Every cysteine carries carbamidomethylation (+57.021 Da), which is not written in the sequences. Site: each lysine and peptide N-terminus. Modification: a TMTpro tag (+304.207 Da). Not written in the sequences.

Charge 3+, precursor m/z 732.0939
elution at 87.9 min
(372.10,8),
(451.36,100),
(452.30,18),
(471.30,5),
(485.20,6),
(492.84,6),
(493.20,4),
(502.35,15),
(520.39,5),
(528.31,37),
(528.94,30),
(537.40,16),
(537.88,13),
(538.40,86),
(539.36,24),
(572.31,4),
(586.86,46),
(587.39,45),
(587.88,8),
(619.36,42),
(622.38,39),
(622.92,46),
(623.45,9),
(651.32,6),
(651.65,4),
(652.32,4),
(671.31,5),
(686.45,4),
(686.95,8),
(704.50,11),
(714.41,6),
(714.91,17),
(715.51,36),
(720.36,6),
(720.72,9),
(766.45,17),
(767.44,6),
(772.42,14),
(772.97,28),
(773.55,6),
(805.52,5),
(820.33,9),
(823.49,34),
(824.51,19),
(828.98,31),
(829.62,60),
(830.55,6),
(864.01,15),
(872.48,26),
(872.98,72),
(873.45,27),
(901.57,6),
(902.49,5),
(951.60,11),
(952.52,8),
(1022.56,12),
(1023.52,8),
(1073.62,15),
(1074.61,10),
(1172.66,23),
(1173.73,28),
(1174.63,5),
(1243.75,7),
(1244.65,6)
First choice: NIAQVATAVAQGDLSK
Confidence in the match: 0.99
Monoisotopic mass: 2193.2614 Da
Precursor error: -0.7 ppm
Share of listed intensity explained: 57%
Backbone bonds with an ion: 10 of 15
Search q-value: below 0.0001
From protein: Circadian input-output histidine kinase CikA (KY5_2675, A0A291Q895)
Species: Streptomyces formicae
Observed mass: 2193.260 Da
Order not fixed by the main ion series: N1-V5, T7-A8
Peak labels: 451.36 y1, 452.30 y1 isotope, 520.39 y2-H2O, 528.31 b8-H2O 2+, 537.40 b8 2+, 538.40 y2, 539.36 y2 isotope, 586.86 b9 2+, 622.38 b10 2+, 651.32 y3, 686.45 b11 2+, 714.41 b4-NH3, 714.91 b12 2+, 766.45 y4, 767.44 y4 isotope, 772.42 b13 2+, 805.52 y5-H2O, 823.49 y5, 824.51 y5 isotope, 828.98 b14 2+, 830.55 b5, 872.98 b15 2+, 901.57 b6, 951.60 y6, 952.52 y6 isotope, 1022.56 y7, 1023.52 y7 isotope, 1073.62 b8, 1074.61 b8 isotope, 1172.66 b9, 1243.75 b10, 1244.65 b10 isotope

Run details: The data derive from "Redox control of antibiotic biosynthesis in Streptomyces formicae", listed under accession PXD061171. Biological source: Streptomyces formicae. Sample conditions: material: whole-cell biomass; medium: SFM agar; time: 5 days growth. Proteolysis: trypsin. Instrument: Orbitrap Eclipse; fragmentation: CID. Fragments were measured at unit resolution, so match them within 0.5 m/z.